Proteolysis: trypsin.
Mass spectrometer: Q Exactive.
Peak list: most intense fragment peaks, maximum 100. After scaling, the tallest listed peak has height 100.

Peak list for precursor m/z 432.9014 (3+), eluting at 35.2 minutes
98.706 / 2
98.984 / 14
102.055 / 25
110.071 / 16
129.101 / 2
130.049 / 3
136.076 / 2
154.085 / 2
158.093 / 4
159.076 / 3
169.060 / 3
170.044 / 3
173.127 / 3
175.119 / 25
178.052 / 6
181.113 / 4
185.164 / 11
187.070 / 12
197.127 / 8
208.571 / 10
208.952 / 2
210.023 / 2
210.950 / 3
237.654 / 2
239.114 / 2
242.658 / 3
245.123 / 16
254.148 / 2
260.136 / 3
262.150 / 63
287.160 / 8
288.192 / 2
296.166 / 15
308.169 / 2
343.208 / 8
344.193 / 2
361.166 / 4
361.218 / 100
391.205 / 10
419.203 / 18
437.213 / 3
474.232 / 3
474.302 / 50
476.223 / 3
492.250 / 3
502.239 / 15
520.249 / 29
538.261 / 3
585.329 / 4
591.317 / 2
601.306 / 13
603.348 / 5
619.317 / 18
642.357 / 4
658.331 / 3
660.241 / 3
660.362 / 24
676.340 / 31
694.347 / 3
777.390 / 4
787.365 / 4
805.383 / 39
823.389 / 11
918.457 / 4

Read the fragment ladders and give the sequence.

The precursor ion (m/z 432.9014, charge 3+) has a neutral mass of 1295.682 Da.

y series from the C-terminal end, starting value H2O + H+ (19.018):
y1 175.119: +156.101 = R
y2 262.150: +87.031 = S
y3 361.218: +99.068 = V
y4 474.302: +113.084 = L/I
y5 603.348: +129.046 = E
y6 660.362: +57.014 = G
MH+ - last y ion: 636.33 = an unassigned stretch

b series, reading in from the N-terminus, initial value a proton (1.007):
b? 187.070: +186.063 = tentatively W, or A + D, or E + G, order unknown
b? 437.213: +250.143 = tentatively H + L/I, order unknown
b? 538.261: +101.048 = T
b? 694.347: +156.086 = tentatively R, or G + V, order unknown
b? 823.389: +129.042 = E

Joining the ladders at b 538.261 and y 660.362: 99.07 = V

Result: <gap 186.063><gap 250.143>TVGELVSR, incomplete where a mass is shown. L stands for leucine or isoleucine, which have the same mass.

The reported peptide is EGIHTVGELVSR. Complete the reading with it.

186.063: EG, 186.064 by calculation
250.143: IH, 250.143 by calculation
Total: 1295.683 Da calculated, 1295.682 Da from the precursor.

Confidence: 0.99
Assignments:
| m/z | ion |
|---|---|
| 102.055 | a1 |
| 110.071 | immonium H |
| 158.093 | y1-NH3 |
| 159.076 | a2 |
| 169.060 | b2-H2O |
| 175.119 | y1 |
| 181.113 | y3++ |
| 187.070 | b2 |
| 237.654 | y4++ |
| 239.114 | int(HT) |
| 245.123 | y2-NH3 |
| 262.150 | y2 |
| 308.169 | int(GIH) |
| 343.208 | y3-H2O |
| 344.193 | y3-NH3 |
| 361.218 | y3 |
| 419.203 | b4-H2O |
| 437.213 | b4 |
| 474.302 | y4 |
| 520.249 | b5-H2O |
| 538.261 | b5 |
| 585.329 | y5-H2O |
| 603.348 | y5 |
| 619.317 | b6-H2O |
| 642.357 | y6-H2O |
| 660.362 | y6 |
| 676.340 | b7-H2O |
| 694.347 | b7 |
| 805.383 | b8-H2O |
| 823.389 | b8 |
| 918.457 | b9-H2O |